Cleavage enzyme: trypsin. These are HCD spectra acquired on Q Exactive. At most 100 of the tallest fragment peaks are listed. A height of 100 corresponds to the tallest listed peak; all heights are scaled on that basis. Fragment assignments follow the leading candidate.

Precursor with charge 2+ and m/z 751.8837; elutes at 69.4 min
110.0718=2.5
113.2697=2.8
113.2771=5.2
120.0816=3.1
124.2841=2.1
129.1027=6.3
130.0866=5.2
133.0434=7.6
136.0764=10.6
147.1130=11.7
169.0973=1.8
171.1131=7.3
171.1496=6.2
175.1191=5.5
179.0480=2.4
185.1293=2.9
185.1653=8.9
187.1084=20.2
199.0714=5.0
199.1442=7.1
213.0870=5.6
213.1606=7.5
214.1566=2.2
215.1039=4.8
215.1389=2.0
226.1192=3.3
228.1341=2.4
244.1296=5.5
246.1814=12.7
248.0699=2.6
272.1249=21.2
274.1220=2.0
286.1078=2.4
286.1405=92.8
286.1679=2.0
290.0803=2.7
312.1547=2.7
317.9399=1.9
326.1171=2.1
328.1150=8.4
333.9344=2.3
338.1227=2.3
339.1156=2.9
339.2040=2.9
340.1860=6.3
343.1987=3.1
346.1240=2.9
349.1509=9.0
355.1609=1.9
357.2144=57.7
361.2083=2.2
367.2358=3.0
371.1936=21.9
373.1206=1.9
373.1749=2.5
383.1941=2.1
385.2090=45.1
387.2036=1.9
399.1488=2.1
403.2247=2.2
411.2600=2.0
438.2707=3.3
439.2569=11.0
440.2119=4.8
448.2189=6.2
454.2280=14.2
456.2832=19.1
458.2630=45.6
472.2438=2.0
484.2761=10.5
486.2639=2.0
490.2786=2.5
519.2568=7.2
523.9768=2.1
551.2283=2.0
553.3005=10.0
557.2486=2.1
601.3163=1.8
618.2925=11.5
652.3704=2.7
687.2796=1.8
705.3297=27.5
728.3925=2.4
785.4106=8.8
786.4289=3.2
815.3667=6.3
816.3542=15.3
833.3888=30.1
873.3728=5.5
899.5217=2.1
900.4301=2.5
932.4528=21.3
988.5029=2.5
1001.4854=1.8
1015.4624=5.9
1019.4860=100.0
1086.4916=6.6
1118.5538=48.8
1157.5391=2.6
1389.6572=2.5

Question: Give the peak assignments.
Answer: 147.11 = y_1; 246.18 = y_2; 361.21 = y_3; 458.26 = y_4; 618.29 = y_5; 705.33 = y_6; 833.39 = y_7; 932.45 = y_8; 1019.49 = y_9; 1118.55 = y_10; 171.11 = b_2; 286.14 = b_3; 385.21 = b_4; 484.28 = b_5; 129.10 = y_1-H2O; 130.09 = y_1-NH3; 343.20 = y_3-H2O; 815.37 = y_7-H2O; 816.35 = y_7-NH3; 553.30 = b_6-H2O; 652.37 = b_7-H2O; 357.21 = a_4; 456.28 = a_5; 169.10 = int. VS-H2O; 171.15 = int. VV-CO; 187.11 = int. VS; 199.14 = int. VV; 213.09 = int. PD; 215.10 = int. DV; 228.13 = int. VQ; 248.07 = int. SC(+57.02); 272.12 = int. GDV; 312.15 = int. PDV; 371.19 = int. GDVV; 373.12 = int. C(+57.02)PD; 133.04 = imm. C(cam)

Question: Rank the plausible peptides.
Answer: LGDVVSVQSC(+57.02)PDVK (confidence 99%)